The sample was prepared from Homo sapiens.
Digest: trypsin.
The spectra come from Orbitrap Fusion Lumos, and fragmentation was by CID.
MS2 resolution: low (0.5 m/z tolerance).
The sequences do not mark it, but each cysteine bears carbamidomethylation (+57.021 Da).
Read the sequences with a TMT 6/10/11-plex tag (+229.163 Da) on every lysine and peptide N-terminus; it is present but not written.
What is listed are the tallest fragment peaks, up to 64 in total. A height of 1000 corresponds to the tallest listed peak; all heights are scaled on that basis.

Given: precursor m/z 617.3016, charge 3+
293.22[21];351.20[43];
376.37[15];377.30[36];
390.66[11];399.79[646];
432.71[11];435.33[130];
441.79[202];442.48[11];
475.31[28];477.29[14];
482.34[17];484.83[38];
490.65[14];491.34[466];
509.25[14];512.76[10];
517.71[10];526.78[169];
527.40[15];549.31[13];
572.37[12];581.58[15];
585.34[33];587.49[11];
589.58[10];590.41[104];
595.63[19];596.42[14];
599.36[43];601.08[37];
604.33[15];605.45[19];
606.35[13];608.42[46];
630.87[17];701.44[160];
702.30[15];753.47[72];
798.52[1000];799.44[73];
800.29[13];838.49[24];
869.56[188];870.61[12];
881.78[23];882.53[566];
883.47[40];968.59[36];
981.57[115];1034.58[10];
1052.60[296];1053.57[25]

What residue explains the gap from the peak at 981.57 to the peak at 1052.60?
Between the peaks lies a gap of 71.03, matching alanine (A), for which the residue mass is 71.04.

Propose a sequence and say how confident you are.
- SASDYEVAPPEYHR (confidence 99%)

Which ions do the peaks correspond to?
701.44 y5, 351.20 y5 2+, 798.52 y6, 399.79 y6 2+, 869.56 y7, 435.33 y7 2+, 968.59 y8, 484.83 y8 2+, 590.41 b4, 753.47 b5, 377.30 b5 2+, 882.53 b6, 441.79 b6 2+, 981.57 b7, 491.34 b7 2+, 1052.60 b8, 526.78 b8 2+, 838.49 b13 2+, 702.30 y5 13C, 799.44 y6 13C, 870.61 y7 13C, 883.47 b6 13C, 1053.57 b8 13C

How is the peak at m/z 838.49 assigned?
It is b13 2+ at m/z 838.49: the first 13 residues (SASDYEVAPPEYH), charge 2+.

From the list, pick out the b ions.
b4, b5, b6, b7, b8 and b13.

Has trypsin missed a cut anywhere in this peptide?
None.